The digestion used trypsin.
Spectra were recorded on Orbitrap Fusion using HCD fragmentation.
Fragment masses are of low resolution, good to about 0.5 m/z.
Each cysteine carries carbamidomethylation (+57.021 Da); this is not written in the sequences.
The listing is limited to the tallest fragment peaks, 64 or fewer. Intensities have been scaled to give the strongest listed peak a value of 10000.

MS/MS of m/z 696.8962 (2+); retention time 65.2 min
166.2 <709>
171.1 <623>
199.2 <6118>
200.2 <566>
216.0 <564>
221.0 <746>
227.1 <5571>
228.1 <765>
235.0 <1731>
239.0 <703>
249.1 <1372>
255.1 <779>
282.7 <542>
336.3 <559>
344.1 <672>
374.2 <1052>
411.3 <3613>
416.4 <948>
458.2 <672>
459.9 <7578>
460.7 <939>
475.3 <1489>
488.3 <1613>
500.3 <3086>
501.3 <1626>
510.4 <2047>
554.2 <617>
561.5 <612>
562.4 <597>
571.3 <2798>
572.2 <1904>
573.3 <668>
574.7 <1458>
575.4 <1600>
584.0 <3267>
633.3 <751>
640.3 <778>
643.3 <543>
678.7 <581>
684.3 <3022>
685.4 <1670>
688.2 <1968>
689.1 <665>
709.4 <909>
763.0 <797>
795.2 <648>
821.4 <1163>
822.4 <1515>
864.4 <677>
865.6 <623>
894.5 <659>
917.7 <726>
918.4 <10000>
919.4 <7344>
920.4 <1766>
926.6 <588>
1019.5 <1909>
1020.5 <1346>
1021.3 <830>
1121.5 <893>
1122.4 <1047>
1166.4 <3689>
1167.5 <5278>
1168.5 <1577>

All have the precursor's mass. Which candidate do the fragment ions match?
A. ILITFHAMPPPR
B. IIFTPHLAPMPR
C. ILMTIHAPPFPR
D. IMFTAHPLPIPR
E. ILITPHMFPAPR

B, i.e. IIFTPHLAPMPR. Matches among the b and y ions: 6 for A, 20 for B, 11 for C, 5 for D and 6 for E.

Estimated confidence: near certain, 99%
Annotation: 500.3 = y4, 571.3 = y5, 684.3 = y6, 821.4 = y7, 411.3 = y7++, 918.4 = y8, 459.9 = y8++, 1019.5 = y9, 510.4 = y9++, 1166.4 = y10, 584.0 = y10++, 640.3 = y11++, 227.1 = b2, 374.2 = b3, 475.3 = b4, 572.2 = b5, 709.4 = b6, 822.4 = b7, 1121.5 = b10, 255.1 = y2-NH3, 458.2 = b4-NH3, 199.2 = a2, 573.3 = b5 isotope, 685.4 = y6 isotope, 919.4 = y8 isotope, 1020.5 = y9 isotope